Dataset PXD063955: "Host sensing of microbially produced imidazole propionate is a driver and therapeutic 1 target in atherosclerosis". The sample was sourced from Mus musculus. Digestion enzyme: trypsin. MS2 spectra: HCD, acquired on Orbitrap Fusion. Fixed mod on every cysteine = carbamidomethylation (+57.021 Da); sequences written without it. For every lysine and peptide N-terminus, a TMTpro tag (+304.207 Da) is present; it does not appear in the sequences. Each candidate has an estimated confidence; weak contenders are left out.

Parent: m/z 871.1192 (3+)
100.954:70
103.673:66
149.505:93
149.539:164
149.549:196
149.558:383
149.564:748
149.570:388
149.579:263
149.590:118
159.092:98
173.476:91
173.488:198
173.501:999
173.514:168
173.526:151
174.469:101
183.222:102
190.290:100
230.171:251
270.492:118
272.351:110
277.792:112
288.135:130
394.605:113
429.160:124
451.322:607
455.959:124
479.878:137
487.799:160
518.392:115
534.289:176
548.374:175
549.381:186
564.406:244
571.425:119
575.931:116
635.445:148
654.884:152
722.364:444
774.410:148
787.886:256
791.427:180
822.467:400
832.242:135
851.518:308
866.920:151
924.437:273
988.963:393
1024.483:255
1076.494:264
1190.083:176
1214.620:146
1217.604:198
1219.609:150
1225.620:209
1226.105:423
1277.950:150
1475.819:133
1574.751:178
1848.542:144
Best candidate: DNTRPGANSPEMWSEAIK
Chance of being right: 0.99
Runners-up: n/a
Modified residues: only the fixed ones; Formula: C100[13C]14H181N27[15N]4O36S; Monoisotopic mass: 2610.3357 Da; Precursor error: +0.0 ppm; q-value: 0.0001; Protein: ATP-dependent RNA helicase DDX1 (Ddx1, Q91VR5)
Peak assignments: imm(W) (159.092); y1 (451.322); b2 (534.289); y2 (564.406); y3 (635.445); b11^2 (722.364); b4-17 (774.410); b12^2 (787.886); b4 (791.427); y5 (851.518); b14^2 (924.437); b15^2 (988.963); b16^2 (1024.483); b12 (1574.751)